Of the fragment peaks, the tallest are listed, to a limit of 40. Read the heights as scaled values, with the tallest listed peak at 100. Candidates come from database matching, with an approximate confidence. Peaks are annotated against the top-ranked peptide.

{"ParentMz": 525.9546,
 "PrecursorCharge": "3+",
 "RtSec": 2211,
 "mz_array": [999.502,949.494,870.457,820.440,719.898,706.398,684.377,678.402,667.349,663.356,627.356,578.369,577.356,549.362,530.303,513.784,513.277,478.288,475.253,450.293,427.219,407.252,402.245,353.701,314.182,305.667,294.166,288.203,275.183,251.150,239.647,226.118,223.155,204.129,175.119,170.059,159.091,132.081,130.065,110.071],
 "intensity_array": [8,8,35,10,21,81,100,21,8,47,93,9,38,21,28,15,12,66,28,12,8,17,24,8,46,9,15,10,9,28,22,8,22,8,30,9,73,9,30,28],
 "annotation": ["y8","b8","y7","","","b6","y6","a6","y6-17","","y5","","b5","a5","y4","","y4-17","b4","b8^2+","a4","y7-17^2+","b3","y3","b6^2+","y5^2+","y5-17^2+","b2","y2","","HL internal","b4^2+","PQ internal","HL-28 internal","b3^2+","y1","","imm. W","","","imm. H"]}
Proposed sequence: RHLAVEWGPQNIR (confident, 99%)
Theoretical neutral mass: 1574.8430 Da | Mass error: -0.6 ppm | Share of listed intensity explained: 85% | Backbone bonds with an ion: 11 of 12 | Source protein: Peroxisomal 2,4-dienoyl-CoA reductase [(3E)-enoyl-CoA-producing] (DECR2, Q9NUI1) | Residues: 190-202 | Species: Homo sapiens | Observed mass: 1574.842 Da

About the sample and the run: The sample material stems from Homo sapiens. Spectra were acquired by HCD fragmentation.